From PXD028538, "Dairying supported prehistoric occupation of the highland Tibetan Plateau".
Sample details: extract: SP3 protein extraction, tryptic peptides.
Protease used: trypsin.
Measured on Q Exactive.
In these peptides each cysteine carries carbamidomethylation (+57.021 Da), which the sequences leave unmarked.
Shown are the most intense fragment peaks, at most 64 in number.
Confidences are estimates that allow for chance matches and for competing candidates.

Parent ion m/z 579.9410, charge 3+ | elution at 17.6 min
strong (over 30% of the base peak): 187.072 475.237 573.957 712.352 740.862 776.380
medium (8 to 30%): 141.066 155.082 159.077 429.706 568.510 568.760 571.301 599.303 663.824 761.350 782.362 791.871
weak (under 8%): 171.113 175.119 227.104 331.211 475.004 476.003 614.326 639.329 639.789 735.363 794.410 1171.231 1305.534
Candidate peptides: {"GEAGPQ(+0.98)GPRGSEGPQ(+0.98)GVR": "99%"}
Intensity explained: 66%; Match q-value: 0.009; Measured neutral mass: 1736.801 Da; Order taken from the database: G1-E2, G7-E12, G13-P14, G16-V17
Peak annotations:
155.082: internal GP
159.077: a2
175.119: y1
187.072: b2
227.104: internal PQ(+0.98)
331.211: y3
599.303: y12(2+)
614.326: y6
639.789: b14(2+)
663.824: y13(2+)
712.352: y14(2+)
740.862: y15(2+)
776.380: y16(2+)
782.362: b17(2+)